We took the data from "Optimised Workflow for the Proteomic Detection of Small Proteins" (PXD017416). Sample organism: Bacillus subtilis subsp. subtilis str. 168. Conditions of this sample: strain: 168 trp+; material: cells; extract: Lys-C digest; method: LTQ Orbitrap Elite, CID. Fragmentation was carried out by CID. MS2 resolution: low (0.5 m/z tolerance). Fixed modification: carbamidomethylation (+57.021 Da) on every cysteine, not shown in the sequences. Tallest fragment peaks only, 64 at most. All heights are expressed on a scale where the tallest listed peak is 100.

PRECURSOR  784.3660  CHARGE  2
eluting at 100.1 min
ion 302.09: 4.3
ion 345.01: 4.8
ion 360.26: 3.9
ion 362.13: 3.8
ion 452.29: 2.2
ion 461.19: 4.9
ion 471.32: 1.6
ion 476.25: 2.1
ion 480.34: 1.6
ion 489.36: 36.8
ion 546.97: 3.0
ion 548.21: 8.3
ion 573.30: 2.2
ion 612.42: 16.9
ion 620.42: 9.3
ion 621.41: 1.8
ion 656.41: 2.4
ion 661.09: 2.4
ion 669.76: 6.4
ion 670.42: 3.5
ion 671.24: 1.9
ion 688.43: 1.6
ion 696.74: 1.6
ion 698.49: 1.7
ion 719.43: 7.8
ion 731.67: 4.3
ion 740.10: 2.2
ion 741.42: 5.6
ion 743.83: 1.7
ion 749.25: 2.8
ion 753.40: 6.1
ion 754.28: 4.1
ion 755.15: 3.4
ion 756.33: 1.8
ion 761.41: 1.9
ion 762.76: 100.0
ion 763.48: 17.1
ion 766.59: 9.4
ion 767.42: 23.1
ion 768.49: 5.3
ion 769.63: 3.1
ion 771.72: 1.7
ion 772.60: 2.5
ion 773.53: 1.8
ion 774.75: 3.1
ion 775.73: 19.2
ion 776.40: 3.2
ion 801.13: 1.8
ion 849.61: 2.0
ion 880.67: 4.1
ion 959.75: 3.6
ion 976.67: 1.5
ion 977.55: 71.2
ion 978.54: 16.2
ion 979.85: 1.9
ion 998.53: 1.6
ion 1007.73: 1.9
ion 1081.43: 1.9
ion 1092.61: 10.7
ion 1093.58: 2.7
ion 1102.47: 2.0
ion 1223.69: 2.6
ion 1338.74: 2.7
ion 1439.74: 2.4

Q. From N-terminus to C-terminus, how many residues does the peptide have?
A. A total of 13 residues.

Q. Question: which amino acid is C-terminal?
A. The residue is lysine (K).

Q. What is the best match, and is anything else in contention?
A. [+43.0058]-SVDMDPIFMERGK (0.90)

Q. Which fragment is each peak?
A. y3 (360.26), y4 (489.36), y5 (620.42), y6 (767.42), y8 (977.55), y9 (1092.61), y9(2+) (546.97), y10 (1223.69), y10(2+) (612.42), y11 (1338.74), y11(2+) (669.76), y12(2+) (719.43), b4 (476.25), b5-H2O (573.30), prec-H2O(2+) (775.73), y5 13C (621.41), y6 13C (768.49), y8 13C (978.54), y9 13C (1093.58)